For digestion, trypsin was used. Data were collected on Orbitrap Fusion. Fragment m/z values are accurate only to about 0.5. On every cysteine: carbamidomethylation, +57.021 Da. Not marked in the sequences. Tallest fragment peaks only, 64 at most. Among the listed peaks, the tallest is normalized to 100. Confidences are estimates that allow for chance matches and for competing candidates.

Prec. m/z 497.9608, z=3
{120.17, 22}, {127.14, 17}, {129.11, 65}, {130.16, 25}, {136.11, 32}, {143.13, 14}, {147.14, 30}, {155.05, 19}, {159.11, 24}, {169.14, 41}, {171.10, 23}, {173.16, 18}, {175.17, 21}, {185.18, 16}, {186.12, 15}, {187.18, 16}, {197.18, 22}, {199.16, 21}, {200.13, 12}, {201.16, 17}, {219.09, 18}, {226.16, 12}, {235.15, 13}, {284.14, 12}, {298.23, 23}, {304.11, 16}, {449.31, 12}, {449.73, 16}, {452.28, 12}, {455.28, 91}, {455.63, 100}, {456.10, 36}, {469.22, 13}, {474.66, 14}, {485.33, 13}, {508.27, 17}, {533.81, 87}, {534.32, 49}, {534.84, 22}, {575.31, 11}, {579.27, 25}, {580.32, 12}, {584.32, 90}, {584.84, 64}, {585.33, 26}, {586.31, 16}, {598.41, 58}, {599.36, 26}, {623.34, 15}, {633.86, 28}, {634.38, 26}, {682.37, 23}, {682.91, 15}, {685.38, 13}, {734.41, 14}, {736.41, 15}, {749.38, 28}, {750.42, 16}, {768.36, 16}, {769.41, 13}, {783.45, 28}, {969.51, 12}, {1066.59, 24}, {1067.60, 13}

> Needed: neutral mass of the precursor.
Using (m/z − 1.00728) × 3, the mass is 1490.861 Da.

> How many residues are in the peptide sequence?
15 residues.

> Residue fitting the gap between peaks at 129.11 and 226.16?
A gap of 97.05 fits proline (P), residue mass 97.05.

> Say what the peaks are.
y1 at 147.14; y6 at 598.41; y8 at 783.45; y9 at 969.51; y9++ at 485.33; y10 at 1066.59; y10++ at 533.81; y11++ at 584.32; y12++ at 633.86; y13++ at 682.37; y13+++ at 455.63; b2 at 129.11; b3 at 226.16; imm. W at 159.11; y6 iso1 at 599.36; y10 iso1 at 1067.60

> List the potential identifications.
AGPVTPWGKPALGLK, probability 99%

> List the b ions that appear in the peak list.
b2 and b3.

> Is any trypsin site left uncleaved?
Zero missed sites.

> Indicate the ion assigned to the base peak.
At m/z 455.63 the ion is y13+++, which denotes the last 13 residues (PVTPWGKPALGLK), charge 3+.

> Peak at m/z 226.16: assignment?
That peak, m/z 226.16, is b3: the first 3 residues (AGP), charge 1+.